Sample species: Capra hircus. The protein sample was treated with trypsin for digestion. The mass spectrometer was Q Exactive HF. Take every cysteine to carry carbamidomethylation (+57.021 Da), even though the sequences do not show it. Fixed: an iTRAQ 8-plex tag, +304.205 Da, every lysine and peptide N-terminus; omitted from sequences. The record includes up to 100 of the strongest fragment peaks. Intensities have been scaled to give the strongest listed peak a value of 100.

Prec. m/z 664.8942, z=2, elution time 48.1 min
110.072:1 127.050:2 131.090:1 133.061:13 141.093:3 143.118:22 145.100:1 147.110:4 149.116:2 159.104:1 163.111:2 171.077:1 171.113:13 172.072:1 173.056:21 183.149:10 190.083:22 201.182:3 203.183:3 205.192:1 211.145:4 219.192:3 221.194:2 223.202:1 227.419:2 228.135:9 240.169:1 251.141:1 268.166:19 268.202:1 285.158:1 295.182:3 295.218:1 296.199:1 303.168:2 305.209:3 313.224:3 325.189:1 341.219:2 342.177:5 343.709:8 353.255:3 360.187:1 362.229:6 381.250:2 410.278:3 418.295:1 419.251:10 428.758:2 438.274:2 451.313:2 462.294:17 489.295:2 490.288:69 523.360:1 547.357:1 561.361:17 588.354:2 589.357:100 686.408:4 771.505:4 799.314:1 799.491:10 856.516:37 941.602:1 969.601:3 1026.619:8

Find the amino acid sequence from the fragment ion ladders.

With a charge of 2+, the precursor at m/z 664.8942 amounts to 1327.774 Da as a neutral molecule.

Stepping through the y ions from the C-terminus, beginning from water plus a proton (19.018):
y1 133.061: +114.043 = N
y2 190.083: +57.022 = G
y3 303.168: +113.085 = L/I
y4 360.187: +57.019 = G
Step from the final y ion to the whole peptide (MH+): 968.59 = a gap that this step does not resolve

Here is the b series, read from the N-terminus and starting from a proton (1.007):
b1 362.229: +361.222 = G with the terminal +304.21
b2 419.251: +57.022 = G
b3 490.288: +71.037 = A
b4 589.357: +99.069 = V
b5 686.408: +97.051 = P
b6 799.491: +113.083 = L/I
b7 856.516: +57.025 = G
b8 969.601: +113.085 = L/I
b9 1026.619: +57.018 = G
Subtracting water and the last b ion from MH+: 284.15 = tentatively Q + R, order unknown

For the matched peptide, GGAVPIGIGIGN, the calculated mass is 1327.777 Da. The masses do not tell L from I, so that choice is not read from the ladders.

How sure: confident
Matched peaks:
- 589.357: b(4)
- 490.288: b(3)
- 856.516: b(7)
- 143.118: internal AV-CO
- 190.083: y(2)
- 173.056: y(2)-NH3
- 268.166: internal AVP
- 462.294: a(3)
- 561.361: a(4)
- 133.061: y(1)
- 171.113: internal AV
- 799.491: b(6)
- 419.251: b(2)
- 228.135: internal GAV
- 1026.619: b(9)
- 362.229: b(1)
- 342.177: y(4)-H2O
- 686.408: b(5)
- 305.209: whole tag
- 969.601: b(8)
- 303.168: y(3)
- 381.250: internal AVPI
- 341.219: internal IGIG
- 360.187: y(4)
- 941.602: a(8)
- 172.072: y(2)-H2O